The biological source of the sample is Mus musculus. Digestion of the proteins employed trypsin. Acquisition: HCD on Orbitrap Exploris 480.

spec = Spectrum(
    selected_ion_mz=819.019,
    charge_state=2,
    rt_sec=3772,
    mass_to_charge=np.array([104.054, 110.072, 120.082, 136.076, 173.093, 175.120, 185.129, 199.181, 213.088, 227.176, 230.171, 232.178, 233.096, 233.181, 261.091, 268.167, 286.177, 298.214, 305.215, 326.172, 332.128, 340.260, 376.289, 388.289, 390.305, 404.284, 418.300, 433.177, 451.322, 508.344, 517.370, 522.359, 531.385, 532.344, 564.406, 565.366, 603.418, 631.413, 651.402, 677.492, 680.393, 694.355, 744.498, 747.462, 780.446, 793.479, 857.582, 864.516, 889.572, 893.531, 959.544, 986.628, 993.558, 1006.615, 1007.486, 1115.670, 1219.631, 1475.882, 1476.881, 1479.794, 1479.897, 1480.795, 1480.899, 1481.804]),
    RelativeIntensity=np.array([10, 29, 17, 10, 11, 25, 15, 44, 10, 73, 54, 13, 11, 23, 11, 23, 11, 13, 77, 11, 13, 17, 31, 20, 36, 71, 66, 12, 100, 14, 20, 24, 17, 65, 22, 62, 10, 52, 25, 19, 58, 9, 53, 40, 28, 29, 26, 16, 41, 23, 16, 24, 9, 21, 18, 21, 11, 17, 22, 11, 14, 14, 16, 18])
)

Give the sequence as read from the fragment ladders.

The precursor has m/z 819.019 and charge 2+, which gives a neutral mass of 1636.023 Da.

For the y series, read from the C-terminus and start from water plus a proton (19.018):
y1 451.322: +432.304 = K(+304.21)
y2 522.359: +71.037 = A
y3 651.402: +129.043 = E
y4 780.446: +129.044 = E
y5 893.531: +113.085 = L/I
y6 1006.615: +113.084 = L/I
The gap from the last y ion to the whole peptide (MH+) is 630.42, which corresponds to residues not identified by this step

b ladder from the N-terminus, baseline proton = 1.007:
b1 404.284: +403.277 = V with the terminal +304.21
b2 532.344: +128.060 = Q
b3 631.413: +99.069 = V
b4 744.498: +113.085 = L/I
b5 857.582: +113.084 = L/I
b6 986.628: +129.046 = E
b7 1115.670: +129.042 = E
How far from the last b ion to MH+ minus water? 503.35 = maybe A + K(+304.21); order not shown

The peptide that matches is (tmtpro)-VQVLLEEAK(tmtpro), with a calculated mass of 1636.006 Da. The steps do not tell L from I, so the letters chosen there are not shown by the ladders.

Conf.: very high
Assigned peaks: 305.22 cleaved tag | 376.29 a1 | 404.28 b1 | 451.32 y1 | 522.36 y2 | 532.34 b2 | 603.42 a3 | 631.41 b3 | 651.40 y3 | 744.50 b4 | 780.45 y4 | 857.58 b5 | 893.53 y5 | 986.63 b6 | 1006.62 y6 | 1115.67 b7